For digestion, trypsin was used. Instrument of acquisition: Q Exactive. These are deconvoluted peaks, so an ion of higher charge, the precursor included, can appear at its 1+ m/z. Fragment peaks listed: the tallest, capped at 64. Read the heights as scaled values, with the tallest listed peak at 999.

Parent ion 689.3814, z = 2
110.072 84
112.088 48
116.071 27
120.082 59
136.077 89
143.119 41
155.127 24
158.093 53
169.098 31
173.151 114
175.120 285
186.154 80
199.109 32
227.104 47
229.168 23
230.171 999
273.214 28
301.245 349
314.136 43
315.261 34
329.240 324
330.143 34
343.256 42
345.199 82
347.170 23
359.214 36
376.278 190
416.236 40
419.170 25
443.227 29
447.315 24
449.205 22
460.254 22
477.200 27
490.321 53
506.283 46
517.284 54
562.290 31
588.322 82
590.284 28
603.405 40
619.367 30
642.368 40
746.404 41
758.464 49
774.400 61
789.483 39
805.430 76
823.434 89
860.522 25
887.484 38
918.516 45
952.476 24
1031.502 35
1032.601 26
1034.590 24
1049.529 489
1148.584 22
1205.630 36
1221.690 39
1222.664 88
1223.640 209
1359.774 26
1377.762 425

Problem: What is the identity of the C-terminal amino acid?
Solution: Arginine (R).

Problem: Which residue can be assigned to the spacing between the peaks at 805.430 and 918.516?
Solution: Observed difference: 113.086. Matching residue: leucine or isoleucine (L/I). Residue mass: 113.084.

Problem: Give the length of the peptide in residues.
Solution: Residue count: 10.

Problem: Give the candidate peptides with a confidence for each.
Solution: (tmt)-VPESYLLGDR
Reliability: 99%

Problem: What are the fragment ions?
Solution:
112.088  imm. R-NH3
136.077  imm. Y
158.093  y_1-NH3
175.120  y_1
230.171  cleaved tag
301.245  a_1
314.136  internal PES
329.240  b_1
330.143  y_3-NH3
347.170  y_3
443.227  y_4-NH3
460.254  y_4
477.200  internal PESY
590.284  internal PESYL
642.368  b_4
805.430  b_5
823.434  y_7
918.516  b_6
952.476  y_8
1049.529  y_9
1377.762  p

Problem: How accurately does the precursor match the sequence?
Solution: That is an error of -1.5 ppm, since the calculated m/z is 689.3824.

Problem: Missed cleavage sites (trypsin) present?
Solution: There are none.